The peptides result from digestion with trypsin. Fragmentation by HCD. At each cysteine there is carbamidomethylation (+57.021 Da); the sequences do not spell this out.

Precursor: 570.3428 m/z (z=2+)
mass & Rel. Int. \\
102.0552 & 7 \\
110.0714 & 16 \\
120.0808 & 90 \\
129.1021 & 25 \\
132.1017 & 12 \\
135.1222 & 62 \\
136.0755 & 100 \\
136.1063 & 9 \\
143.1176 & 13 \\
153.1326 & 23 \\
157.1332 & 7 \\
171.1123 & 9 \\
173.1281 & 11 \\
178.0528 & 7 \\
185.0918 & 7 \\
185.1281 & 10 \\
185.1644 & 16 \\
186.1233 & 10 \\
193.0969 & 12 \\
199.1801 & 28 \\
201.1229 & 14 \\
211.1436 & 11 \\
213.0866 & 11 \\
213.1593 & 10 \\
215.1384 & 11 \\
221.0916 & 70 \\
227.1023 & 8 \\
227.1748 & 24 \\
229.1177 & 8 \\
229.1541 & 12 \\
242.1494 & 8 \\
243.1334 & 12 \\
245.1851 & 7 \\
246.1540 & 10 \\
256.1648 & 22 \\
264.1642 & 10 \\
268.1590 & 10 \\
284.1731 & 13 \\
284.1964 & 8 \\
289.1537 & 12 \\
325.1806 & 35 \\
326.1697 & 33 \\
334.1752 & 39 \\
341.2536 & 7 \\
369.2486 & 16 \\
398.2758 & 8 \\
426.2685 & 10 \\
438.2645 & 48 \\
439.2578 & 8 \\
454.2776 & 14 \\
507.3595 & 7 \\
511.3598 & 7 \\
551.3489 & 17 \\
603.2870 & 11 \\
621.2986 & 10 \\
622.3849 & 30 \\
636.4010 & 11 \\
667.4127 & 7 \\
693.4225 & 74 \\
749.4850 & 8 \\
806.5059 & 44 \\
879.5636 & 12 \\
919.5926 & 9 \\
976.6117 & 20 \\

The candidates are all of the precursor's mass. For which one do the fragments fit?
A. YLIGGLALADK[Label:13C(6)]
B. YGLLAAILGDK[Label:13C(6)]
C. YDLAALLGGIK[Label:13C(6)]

The peptide is YGLLAAILGDK[Label:13C(6)] (B). Matching the b and y ions to the spectrum gives 5 for A, 12 for B and 2 for C.

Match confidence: secure
Interpreted peaks: 135.1222 [y1-18]; 136.0755 [imm. Y]; 136.1063 [y1-17]; 143.1176 [internal-GL-28]; 153.1326 [y1]; 157.1332 [internal-LA-28]; 171.1123 [internal-GL]; 185.1281 [internal-LA]; 193.0969 [a2]; 199.1801 [internal-LL-28]; 221.0916 [b2]; 227.1748 [internal-LL]; 256.1648 [internal-LAA]; 268.1590 [y2]; 284.1964 [internal-GLL]; 325.1806 [y3]; 334.1752 [b3]; 369.2486 [internal-LLAA]; 438.2645 [y4]; 551.3489 [y5]; 622.3849 [y6]; 693.4225 [y7]; 806.5059 [y8]; 919.5926 [y9]; 976.6117 [y10]